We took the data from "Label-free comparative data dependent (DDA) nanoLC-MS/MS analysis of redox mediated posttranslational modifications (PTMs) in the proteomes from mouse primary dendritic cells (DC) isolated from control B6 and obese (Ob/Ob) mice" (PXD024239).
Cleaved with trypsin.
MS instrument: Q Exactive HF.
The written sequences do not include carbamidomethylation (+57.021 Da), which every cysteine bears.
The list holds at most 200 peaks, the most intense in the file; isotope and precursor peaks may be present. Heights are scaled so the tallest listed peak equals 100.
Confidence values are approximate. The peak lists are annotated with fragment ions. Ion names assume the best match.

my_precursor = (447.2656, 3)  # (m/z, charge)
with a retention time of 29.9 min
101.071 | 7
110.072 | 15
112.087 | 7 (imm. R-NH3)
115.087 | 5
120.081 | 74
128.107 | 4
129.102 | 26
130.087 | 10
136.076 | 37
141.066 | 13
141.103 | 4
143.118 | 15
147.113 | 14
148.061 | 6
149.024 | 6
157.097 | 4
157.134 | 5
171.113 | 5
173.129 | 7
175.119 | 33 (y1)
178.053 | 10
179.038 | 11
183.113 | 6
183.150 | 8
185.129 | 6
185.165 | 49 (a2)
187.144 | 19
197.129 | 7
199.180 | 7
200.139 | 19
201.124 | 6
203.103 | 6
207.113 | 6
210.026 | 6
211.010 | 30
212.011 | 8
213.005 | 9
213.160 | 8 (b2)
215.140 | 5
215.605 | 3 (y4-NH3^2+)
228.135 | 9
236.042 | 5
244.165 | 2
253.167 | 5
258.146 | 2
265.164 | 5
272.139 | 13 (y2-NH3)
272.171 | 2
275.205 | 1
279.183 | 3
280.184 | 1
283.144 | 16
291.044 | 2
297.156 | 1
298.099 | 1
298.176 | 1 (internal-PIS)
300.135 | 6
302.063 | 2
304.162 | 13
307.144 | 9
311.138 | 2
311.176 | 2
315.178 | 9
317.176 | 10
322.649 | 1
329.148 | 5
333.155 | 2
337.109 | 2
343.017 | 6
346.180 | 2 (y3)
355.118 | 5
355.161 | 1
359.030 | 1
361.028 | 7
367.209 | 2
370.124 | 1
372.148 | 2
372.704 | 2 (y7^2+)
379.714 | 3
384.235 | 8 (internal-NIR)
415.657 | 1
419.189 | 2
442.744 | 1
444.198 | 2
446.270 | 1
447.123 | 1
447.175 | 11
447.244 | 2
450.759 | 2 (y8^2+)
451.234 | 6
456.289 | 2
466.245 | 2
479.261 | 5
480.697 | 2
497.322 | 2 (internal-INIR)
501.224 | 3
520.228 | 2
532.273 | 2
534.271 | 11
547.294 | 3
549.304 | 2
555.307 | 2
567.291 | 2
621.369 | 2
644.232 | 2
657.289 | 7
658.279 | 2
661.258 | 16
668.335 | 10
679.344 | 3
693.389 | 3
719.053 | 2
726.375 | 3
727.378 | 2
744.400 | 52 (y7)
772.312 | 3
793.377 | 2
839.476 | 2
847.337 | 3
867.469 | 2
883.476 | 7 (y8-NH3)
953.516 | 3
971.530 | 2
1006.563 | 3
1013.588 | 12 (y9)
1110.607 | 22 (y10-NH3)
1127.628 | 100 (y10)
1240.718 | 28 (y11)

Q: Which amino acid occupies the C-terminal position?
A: Arginine, symbol R.

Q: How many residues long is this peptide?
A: Length: 12 residues.

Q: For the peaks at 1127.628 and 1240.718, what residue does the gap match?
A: The match is leucine or isoleucine (L/I): gap 113.090, residue mass 113.084.

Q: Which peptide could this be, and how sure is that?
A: VINIRPISTGNR
Certainty: 0.95